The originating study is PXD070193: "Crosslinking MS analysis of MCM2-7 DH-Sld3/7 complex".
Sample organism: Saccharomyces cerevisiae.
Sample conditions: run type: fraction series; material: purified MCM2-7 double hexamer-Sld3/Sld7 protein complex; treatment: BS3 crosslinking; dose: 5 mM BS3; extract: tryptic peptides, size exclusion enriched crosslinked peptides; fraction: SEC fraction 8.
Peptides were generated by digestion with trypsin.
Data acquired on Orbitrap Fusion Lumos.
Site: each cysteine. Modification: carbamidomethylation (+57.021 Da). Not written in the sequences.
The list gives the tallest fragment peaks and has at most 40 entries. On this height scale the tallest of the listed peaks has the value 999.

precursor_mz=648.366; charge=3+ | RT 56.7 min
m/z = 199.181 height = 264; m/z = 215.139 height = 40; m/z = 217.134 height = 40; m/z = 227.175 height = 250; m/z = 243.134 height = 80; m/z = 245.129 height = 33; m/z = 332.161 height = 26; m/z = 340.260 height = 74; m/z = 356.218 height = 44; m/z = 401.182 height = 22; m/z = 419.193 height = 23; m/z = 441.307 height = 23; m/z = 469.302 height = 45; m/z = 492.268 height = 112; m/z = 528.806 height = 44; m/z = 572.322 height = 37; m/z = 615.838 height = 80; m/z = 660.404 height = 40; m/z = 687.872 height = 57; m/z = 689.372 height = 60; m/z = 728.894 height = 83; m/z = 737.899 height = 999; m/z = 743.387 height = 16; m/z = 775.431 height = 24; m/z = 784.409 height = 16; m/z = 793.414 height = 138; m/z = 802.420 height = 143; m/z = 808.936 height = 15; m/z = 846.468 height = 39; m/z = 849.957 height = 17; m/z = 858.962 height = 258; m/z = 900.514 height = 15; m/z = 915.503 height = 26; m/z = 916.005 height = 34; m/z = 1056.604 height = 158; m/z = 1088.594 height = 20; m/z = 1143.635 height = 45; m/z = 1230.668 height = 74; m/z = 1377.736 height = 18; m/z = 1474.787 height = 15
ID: LLIEAISRN(deam)ITLDVSER
P(correct): 70%
Peaks accounted for: y13 at 1474.787, y13++ at 737.899, y14++ at 802.420, y15++ at 858.962, y16++ at 915.503, b2 at 227.175, b3 at 340.260, b4 at 469.302, y13-H2O++ at 728.894, y14-H2O++ at 793.414, y15-H2O++ at 849.957, a2 at 199.181, a4 at 441.307, int(IT) at 215.139, int(IE) at 243.134, int(LIE) at 356.218, y16++ iso1 at 916.005